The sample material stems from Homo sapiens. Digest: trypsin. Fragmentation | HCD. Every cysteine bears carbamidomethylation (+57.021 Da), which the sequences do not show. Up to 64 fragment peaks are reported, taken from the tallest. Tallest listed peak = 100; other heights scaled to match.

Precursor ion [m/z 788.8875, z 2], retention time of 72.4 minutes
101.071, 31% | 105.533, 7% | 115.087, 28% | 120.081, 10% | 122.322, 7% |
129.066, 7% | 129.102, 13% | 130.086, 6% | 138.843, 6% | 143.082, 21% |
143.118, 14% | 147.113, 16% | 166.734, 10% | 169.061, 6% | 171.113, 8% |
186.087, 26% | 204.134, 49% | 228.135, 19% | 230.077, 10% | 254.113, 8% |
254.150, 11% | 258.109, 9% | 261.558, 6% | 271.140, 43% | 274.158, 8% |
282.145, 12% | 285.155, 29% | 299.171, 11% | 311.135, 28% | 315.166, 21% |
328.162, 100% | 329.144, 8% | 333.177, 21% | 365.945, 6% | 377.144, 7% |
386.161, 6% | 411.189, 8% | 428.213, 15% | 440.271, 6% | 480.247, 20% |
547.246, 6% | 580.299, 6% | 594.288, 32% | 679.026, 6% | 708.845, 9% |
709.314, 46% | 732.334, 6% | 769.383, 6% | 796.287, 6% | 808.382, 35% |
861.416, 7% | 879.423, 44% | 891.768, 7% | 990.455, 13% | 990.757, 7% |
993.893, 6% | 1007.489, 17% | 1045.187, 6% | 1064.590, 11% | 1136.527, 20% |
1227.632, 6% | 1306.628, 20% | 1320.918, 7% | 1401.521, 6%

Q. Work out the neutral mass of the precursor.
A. It is 1575.760 Da, since (m/z − 1.00728) × 2 gives that value.

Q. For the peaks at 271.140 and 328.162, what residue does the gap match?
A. It works out to 57.022, which fits glycine (G) (residue mass 57.021).

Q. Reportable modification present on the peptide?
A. Yes, record carbamylation on the N-terminus.

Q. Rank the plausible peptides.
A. [Carbamyl]-VQGLEQAVDNFEGK
How sure: confident

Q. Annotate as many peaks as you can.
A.
147.113  y1
204.134  y2
333.177  y3
480.247  y4
594.288  y5
709.314  y6
808.382  y7
879.423  y8
1007.489  y9
1136.527  y10
1306.628  y12
143.082  b1
271.140  b2
328.162  b3
769.383  b7
129.102  y1-H2O
130.086  y1-NH3
315.166  y3-H2O
861.416  y8-H2O
990.455  y9-NH3
708.845  y13-H2O++
254.113  b2-NH3
311.135  b3-NH3
115.087  a1
143.118  internal GL-CO
171.113  internal GL
186.087  internal QG
230.077  internal DN
258.109  internal EQ
299.171  internal QGL
329.144  internal EQA
377.144  internal DNF
428.213  internal QGLE
101.071  immonium Q
120.081  immonium F

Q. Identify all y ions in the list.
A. y1, y2, y3, y4, y5, y6, y7, y8, y9, y10 and y12.

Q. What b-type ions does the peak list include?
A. b1, b2, b3 and b7.